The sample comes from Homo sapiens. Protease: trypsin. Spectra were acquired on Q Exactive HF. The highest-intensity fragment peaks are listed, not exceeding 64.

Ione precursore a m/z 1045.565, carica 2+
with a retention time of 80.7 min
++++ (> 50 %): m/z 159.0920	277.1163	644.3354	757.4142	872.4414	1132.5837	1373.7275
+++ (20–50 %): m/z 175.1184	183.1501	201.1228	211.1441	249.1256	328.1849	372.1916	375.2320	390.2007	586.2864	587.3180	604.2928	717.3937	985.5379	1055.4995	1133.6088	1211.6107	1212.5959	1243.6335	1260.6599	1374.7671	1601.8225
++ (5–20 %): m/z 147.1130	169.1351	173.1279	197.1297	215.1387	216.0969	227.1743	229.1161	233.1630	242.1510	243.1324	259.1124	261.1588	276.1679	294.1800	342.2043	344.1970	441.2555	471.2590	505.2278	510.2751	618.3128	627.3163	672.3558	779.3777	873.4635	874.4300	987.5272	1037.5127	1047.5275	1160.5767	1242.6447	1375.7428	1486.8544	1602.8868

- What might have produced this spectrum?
  EFIVDILQFLDIGPDVTR, 99%

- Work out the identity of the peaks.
  int(VT-CO) (173.1279) | y1 (175.1184) | int(VT) (201.1228) | int(IL) (227.1743) | int(DI) (229.1161) | int(FI-CO) (233.1630) | int(LQ) (242.1510) | a2 (249.1256) | b2-H2O (259.1124) | int(FI) (261.1588) | y2 (276.1679) | b2 (277.1163) | int(IVD) (328.1849) | b3-H2O (372.1916) | y3 (375.2320) | b3 (390.2007) | b4-H2O (471.2590) | b5-H2O (586.2864) | y5 (587.3180) | b5 (604.2928) | y6-NH3 (627.3163) | y6 (644.3354) | b6 (717.3937) | y7 (757.4142) | y8 (872.4414) | y9 (985.5379) | y10 (1132.5837) | y11-H2O (1242.6447) | y11-NH3 (1243.6335) | y11 (1260.6599) | y12 (1373.7275) | y13 (1486.8544) | y14 (1601.8225)

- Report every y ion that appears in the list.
  y1, y2, y3, y5, y6, y7, y8, y9, y10, y11, y12, y13 and y14.

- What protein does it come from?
  Matrilin-2 (MATN2, O00339), residues 78 to 95.

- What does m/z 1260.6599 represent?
  The peak at m/z 1260.6599 is assigned to y11, which represents the last 11 residues (QFLDIGPDVTR), charge 1+.

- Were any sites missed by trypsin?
  No site was missed.